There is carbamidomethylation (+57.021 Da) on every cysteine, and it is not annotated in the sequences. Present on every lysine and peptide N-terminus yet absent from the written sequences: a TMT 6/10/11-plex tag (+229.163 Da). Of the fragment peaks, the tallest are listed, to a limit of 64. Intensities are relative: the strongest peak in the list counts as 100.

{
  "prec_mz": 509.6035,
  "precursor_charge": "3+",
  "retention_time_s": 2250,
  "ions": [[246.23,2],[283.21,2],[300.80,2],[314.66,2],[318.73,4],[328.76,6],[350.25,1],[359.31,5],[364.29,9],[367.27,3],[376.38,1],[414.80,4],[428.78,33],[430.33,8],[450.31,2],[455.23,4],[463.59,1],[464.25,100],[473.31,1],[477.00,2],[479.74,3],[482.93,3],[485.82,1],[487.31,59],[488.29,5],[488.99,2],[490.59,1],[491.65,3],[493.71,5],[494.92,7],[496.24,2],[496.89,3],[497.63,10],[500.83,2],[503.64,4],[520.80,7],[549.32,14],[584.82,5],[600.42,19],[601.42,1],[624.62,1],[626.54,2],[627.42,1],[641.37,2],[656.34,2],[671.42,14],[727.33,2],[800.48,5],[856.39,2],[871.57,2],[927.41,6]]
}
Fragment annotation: 359.31 (y3), 430.33 (y4), 487.31 (y5), 600.42 (y6), 300.80 (y6^2+), 671.42 (y7), 800.48 (y8), 871.57 (y9), 367.27 (b1), 656.34 (b3), 328.76 (b3^2+), 727.33 (b4), 364.29 (b4^2+), 856.39 (b5), 428.78 (b5^2+), 927.41 (b6), 464.25 (b6^2+), 520.80 (b7^2+), 549.32 (b8^2+), 584.82 (b9^2+), 455.23 (b6-18^2+), 488.29 (y5 isotope), 601.42 (y6 isotope)
Best hit: HECAEALGAIAR (firm)
Modifications: only the fixed ones; Theoretical neutral mass: 1525.7874 Da; Precursor error: +0.8 ppm; Share of listed intensity explained: 81%; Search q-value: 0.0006; Protein match: Deoxyhypusine hydroxylase (DOHH, Q9BU89); Order not fixed by the main ion series: E2-C3, I10-R12

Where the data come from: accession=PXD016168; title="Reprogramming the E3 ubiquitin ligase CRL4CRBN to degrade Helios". Species: Homo sapiens. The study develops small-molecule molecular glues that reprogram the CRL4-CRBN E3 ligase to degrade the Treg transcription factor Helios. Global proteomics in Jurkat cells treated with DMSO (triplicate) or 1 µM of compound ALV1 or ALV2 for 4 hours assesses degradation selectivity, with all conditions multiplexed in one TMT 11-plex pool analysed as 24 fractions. Sample conditions: run type: fraction series; strain: Jurkat; material: cells; health: T-cell acute lymphoblastic leukemia cell line; time: 4 hours; tmt channels: vehicle (DMSO) x3, ALV1 1 µM, ALV2 1 µM; fraction: 7. Proteins were digested with trypsin. Acquisition: CID on Orbitrap Fusion Lumos. Fragment masses are of low resolution, good to about 0.5 m/z.